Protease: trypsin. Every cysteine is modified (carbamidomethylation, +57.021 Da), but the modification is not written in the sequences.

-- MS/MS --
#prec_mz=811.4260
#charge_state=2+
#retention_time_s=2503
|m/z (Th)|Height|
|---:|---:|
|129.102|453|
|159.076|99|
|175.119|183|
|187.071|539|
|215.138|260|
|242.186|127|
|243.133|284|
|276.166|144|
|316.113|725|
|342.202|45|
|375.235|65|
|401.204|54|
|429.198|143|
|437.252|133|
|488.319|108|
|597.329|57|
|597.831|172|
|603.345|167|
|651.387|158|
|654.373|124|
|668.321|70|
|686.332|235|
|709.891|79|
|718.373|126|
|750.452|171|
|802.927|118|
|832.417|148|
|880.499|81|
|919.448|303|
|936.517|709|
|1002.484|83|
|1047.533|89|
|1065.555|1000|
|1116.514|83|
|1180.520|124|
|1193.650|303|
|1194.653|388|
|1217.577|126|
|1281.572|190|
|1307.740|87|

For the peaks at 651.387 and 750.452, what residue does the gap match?
Measured gap 99.065 versus residue mass 99.068: a match to valine (V).

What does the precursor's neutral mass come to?
1620.837 Da [(m/z − 1.00728) × 2].

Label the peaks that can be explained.
175.119 (y1 +R), 437.252 (y3 +YV), 651.387 (y5 +TI), 750.452 (y6 +V), 936.517 (y8 +GE), 1065.555 (y9 +E), 1193.650 (y10 +K), 597.329 (y10 2+), 187.071 (b2 +GE), 316.113 (b3 +E), 429.198 (b4 +L), 686.332 (b6 +KE), 668.321 (b6-H2O), 159.076 (a2), 401.204 (a4), 215.138 (int TI), 242.186 (int LK), 1194.653 (y10 isotope)

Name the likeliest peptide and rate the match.
GEELKEGEVTIYVR - 99%
Likely co-fragmented peptide: EIVTNM[+15.9949]SNNDLVTR, charge 2, m/z 811.40; its peaks: 243.133 (b2), 276.166 (y2), 342.202 (b3), 375.235 (y3), 488.319 (y4), 603.345 (y5)